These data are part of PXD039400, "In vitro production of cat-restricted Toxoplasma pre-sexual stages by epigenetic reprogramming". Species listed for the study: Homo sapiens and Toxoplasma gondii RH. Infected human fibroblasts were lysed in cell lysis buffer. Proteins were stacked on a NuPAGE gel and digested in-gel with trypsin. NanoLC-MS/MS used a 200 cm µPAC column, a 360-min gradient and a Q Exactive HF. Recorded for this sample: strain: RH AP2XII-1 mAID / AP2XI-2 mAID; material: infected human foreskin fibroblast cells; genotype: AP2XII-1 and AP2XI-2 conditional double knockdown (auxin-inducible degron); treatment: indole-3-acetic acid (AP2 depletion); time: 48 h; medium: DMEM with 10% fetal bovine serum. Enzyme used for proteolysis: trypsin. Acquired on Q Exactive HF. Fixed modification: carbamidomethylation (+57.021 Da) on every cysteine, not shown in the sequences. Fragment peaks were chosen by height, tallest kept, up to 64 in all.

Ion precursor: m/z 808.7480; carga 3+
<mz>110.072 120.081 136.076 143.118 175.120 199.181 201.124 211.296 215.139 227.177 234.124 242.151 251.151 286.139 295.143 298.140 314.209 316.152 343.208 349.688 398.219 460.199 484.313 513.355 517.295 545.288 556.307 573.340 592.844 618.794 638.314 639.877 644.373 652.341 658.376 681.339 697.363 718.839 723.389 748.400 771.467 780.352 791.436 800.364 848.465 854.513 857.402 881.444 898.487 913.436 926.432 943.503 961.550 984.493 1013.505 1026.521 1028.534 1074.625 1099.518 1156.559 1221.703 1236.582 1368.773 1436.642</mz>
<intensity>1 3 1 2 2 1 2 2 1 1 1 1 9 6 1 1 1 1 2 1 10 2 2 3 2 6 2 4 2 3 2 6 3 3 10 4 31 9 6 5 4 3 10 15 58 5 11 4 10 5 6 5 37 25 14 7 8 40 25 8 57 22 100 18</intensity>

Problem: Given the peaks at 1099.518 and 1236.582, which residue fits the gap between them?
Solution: Measured gap 137.064 versus residue mass 137.059: a match to histidine (H).

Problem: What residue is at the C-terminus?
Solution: Arginine, i.e. R.

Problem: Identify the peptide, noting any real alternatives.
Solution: AVDISLILYAEHDFNASTFAAR
Match confidence: 0.99

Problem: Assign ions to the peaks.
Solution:
110.072,imm H
120.081,imm F
136.076,imm Y
143.118,a2
175.120,y1
286.139,b3
298.140,int. DIS-H2O
314.209,int. ISL
316.152,int. DIS
618.794,y11(2+)
652.341,y6
718.839,y13(2+)
723.389,y7
800.364,y14(2+)
913.436,y16(2+)
984.493,y9
1013.505,y18(2+)
1099.518,y10
1236.582,y11
1436.642,y13

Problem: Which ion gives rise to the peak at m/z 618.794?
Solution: What appears at m/z 618.794 is y11(2+), namely the last 11 residues (HDFNASTFAAR), charge 2+.